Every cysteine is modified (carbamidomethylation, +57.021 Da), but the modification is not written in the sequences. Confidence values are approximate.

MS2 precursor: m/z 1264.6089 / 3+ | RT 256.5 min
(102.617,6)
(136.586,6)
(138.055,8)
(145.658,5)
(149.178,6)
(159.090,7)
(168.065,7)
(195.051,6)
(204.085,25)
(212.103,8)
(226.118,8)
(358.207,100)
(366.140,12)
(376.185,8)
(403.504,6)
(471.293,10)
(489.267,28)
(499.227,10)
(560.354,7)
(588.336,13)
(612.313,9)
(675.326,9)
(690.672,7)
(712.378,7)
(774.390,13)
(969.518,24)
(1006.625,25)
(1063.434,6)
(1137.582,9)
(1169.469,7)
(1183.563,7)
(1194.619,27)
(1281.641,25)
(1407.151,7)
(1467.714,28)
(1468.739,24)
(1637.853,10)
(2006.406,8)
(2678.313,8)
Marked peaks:
y3: 358.207
y4: 471.293
y8: 969.518
y10: 1137.582
y11: 1194.619
y12: 1281.641
y13: 1467.714
y15: 1637.853
b3: 376.185
b4: 489.267
b5: 588.336
b7: 774.390
PN internal: 212.103
PQ internal: 226.118
PQCI internal: 499.227
PQCII internal: 612.313
Imm-W: 159.090
Suggested sequence: VFELVGEPSIYCTSNDDQVGIWSGPAPQCIIPNK selected as M+1
Match confidence: 0.90
Matched intensity: 62%
Protein: Complement receptor type 1 (CR1, P17927)
Organism: Homo sapiens
Residues whose order the peaks leave open: V1-E3, G6-E7, P8-V19, G20-I21, P25-A26, P27-I30, P32-K34

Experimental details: The sample was prepared from Homo sapiens. Sample details: fraction: 03. Enzyme used for proteolysis: trypsin. Peptide fragmentation: HCD.